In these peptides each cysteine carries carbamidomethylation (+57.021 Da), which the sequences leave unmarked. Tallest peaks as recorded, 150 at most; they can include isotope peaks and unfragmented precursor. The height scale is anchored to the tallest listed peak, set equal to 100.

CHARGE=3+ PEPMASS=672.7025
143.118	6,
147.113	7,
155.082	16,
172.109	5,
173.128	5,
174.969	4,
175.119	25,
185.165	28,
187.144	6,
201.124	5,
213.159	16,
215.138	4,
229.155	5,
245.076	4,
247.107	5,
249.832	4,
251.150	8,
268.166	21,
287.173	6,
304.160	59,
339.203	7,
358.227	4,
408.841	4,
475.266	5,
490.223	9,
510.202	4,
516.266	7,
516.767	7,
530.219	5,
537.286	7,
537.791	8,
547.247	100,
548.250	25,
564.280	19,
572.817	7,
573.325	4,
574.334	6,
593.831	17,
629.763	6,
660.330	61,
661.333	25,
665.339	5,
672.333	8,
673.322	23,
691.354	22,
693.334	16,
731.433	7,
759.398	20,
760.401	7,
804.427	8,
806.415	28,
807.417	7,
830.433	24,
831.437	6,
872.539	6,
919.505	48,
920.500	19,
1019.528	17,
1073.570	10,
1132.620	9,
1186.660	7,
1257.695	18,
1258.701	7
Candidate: GNAELAHILPGLAVLGADER (prob. 99%)
Error: +2.8 ppm | Bond coverage: 11 of 19 | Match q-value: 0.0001 | Protein: Hydroxyacylglutathione hydrolase-like protein (Haghl, Q9DB32) | Residues the ladder does not order: G1-H7, P10-G11, A17-D18
Fragment assignments: 175.119 = y1, 304.160 = y2, 490.223 = y4, 547.247 = y5, 660.330 = y6, 759.398 = y7, 830.433 = y8, 693.334 = b7, 806.415 = b8, 919.505 = b9, 1073.570 = b11, 537.286 = b11++, 1186.660 = b12, 593.831 = b12++, 1257.695 = b13, 530.219 = y5-NH3, 665.339 = a7, 155.082 = internal PG, 185.165 = internal VL-CO, 213.159 = internal VL, 245.076 = internal DE, 251.150 = internal HI, 268.166 = internal LPG, 339.203 = internal PGLA, 537.791 = b11++ isotope, 548.250 = y5 isotope, 661.333 = y6 isotope, 760.401 = y7 isotope, 807.417 = b8 isotope, 831.437 = y8 isotope, 920.500 = b9 isotope, 1258.701 = b13 isotope

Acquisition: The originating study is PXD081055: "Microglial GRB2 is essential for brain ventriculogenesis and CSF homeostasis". Biological source: Mus musculus. Experimental condition: material: whole brain; genotype: microglia-specific Grb2 knockout (Cx3cr1-Cre Grb2 fl/fl); health: hydrocephalus. The peptides result from digestion with trypsin. Spectra were recorded on Q Exactive Plus using HCD fragmentation.